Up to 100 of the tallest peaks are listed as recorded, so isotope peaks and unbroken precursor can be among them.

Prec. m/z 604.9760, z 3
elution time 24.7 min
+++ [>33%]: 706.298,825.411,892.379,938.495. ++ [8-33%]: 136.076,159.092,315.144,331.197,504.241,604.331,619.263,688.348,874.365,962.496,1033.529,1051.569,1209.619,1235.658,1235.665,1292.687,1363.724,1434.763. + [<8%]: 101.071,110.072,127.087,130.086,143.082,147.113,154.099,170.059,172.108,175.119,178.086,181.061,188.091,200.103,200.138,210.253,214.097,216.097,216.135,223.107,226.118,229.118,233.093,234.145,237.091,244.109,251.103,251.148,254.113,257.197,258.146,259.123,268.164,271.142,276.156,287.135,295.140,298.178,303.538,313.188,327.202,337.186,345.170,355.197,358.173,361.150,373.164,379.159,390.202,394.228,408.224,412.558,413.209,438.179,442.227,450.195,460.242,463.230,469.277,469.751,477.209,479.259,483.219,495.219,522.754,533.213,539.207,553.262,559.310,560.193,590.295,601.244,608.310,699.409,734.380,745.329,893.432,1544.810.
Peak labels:
immonium Q: 101.071
immonium H: 110.072
y1-NH3: 130.086
immonium Y: 136.076
y1: 147.113
internal-AAG: 200.103
y2-H2O: 216.135
a2: 223.107
internal-AGP: 226.118
b2-H2O: 233.093
y2: 234.145
b2: 251.103
internal-QAA: 271.142
internal-SQA: 287.135
internal-PSL: 298.178
y3-H2O: 313.188
y3: 331.197
internal-GPSL: 355.197
internal-SQAA: 358.173
b3-H2O: 361.150
b3: 379.159
y7^2: 413.209
y4-H2O: 442.227
b4: 450.195
y4: 460.242
y8^2: 469.751
internal-IHEV: 479.259
internal-HEVE: 495.219
y5: 559.310
y6: 688.348
y7: 825.411
y8: 938.495
y9: 1051.569
y11: 1235.665
y12: 1292.687
y13: 1363.724
y14: 1434.763
y15-H2O: 1544.810
Candidate peptides:
1. YSQAAGPSLIHEVEPSK | 0.99
PTMs: none
Chemical formula: C80H125N21O27
Calculated monoisotopic mass: 1811.9054 Da

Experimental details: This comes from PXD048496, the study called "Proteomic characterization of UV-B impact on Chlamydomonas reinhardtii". Species of origin: Chlamydomonas reinhardtii. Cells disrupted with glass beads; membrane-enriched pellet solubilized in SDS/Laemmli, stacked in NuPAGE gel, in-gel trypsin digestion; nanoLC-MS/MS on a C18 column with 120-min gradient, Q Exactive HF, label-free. Cleavage enzyme: trypsin. Tandem mass spectra were obtained on Q Exactive HF.